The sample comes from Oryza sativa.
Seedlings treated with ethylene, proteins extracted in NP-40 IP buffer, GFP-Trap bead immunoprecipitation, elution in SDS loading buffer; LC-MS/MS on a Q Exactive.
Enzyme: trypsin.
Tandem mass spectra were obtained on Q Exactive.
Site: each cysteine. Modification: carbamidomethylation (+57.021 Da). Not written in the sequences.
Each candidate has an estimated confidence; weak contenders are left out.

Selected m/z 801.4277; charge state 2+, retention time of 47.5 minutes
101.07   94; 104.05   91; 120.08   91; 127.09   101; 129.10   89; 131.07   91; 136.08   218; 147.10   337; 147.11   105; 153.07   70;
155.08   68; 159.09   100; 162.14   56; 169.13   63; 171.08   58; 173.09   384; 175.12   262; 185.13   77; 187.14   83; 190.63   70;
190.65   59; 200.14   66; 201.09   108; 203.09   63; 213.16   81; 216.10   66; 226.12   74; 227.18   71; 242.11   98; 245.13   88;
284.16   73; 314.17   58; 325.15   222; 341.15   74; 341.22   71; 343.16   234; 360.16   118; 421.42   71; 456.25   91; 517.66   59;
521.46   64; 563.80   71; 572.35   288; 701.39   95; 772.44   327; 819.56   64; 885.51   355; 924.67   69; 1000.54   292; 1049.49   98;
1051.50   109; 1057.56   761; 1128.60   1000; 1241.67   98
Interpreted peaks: 1128.60 is y_11, 1057.56 is y_10, 173.09 is b_2, 885.51 is y_8, 772.44 is y_7, 1000.54 is y_9, 572.35 is y_5, 175.12 is y_1, 343.16 is b_4-H2O, 201.09 is AE internal, 242.11 is b_3-H2O, 1241.67 is y_12, 701.39 is y_6, 456.25 is b_5-H2O, 185.13 is LA internal, 155.08 is b_2-H2O, 314.17 is LAE internal
Best match: ATSTLAGDLAEVNAIR
Posterior probability: 99%
Error: -0.8 ppm
Matched intensity: 57%
Bonds covered: 10 of 15
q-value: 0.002
Neutral mass: 1600.841 Da
Peptide ends: one end was not made by the enzyme